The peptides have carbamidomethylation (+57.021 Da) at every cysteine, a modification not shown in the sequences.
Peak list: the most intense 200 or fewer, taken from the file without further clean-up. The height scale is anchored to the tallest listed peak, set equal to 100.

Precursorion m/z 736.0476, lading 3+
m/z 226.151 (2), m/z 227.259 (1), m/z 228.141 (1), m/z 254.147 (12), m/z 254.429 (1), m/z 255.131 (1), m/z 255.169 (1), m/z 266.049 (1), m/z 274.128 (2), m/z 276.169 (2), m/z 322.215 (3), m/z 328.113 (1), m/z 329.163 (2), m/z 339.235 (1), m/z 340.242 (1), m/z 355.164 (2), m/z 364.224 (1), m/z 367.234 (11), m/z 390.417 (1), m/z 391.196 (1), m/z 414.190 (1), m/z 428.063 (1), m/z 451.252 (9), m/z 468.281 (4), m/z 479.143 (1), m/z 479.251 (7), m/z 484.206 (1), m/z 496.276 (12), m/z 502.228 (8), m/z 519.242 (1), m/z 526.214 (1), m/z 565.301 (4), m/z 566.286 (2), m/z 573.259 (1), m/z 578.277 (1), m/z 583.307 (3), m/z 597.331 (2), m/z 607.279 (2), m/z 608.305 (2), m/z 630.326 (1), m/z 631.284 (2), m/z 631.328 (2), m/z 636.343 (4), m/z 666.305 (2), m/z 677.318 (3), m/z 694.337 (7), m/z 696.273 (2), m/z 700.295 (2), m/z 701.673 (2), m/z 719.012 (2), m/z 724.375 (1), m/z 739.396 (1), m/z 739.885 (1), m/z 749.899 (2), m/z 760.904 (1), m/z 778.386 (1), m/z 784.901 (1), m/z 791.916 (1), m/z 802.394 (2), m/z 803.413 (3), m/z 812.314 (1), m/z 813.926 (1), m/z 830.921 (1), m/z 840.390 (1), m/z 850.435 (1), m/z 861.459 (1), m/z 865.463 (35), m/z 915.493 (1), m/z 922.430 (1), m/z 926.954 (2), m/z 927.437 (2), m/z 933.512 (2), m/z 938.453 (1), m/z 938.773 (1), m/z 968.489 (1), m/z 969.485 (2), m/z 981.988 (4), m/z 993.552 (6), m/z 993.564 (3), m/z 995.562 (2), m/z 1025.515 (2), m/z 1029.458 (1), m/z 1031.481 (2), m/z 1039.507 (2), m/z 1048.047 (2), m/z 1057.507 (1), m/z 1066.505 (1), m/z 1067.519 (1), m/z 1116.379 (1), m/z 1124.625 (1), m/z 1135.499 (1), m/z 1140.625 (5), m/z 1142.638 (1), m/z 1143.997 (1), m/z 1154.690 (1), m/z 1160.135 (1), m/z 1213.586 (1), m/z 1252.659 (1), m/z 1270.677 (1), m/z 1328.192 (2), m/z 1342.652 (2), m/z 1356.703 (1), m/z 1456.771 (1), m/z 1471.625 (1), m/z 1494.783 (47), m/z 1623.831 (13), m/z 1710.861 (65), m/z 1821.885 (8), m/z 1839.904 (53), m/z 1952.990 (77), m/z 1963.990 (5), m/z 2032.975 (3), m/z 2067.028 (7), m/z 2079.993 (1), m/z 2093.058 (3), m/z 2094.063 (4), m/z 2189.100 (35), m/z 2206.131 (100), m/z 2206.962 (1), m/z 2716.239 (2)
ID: [Delta:H(2)C(2)]-INLESEPQEFKPIGTAHNR (0.85) / none of these (0.15)
Calculated monoisotopic mass: 2205.1178 Da; Bonds covered: 9 of 18; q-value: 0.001; Precursor neutral mass: 2205.121 Da; Residues whose order the peaks leave open: P7-E9, P12-R19
Fragment annotation: a2 226.15, b2 254.15, internal FK 276.17, a3 339.24, internal EPQ 355.16, b3 367.23, a4 468.28, b4-NH3 479.25, internal EPQE 484.21, b4 496.28, internal PQEF 502.23, b5-H2O 565.30, b5-NH3 566.29, b5 583.31, internal PQEFK 630.33, b6-H2O 694.34, y14-H2O²⁺ 803.41, y8 865.46, y17-NH3²⁺ 968.49, y9 993.56, y18-NH3²⁺ 1025.52, b9 1066.51, y10 1140.63, b10 1213.59, y11-NH3 1252.66, y13 1494.78, y14 1623.83, y15 1710.86, y16-H2O 1821.89, y16 1839.90, y17 1952.99, y18 2067.03, precursor 2206.13

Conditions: Sample origin: Homo sapiens. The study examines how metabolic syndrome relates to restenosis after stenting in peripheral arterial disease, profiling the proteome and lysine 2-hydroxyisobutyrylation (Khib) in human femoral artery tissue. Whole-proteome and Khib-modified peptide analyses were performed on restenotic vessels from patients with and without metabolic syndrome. enzyme=trypsin. The instrument in this experiment was timsTOF Pro. Note that fragments of known charge are reported as if singly charged.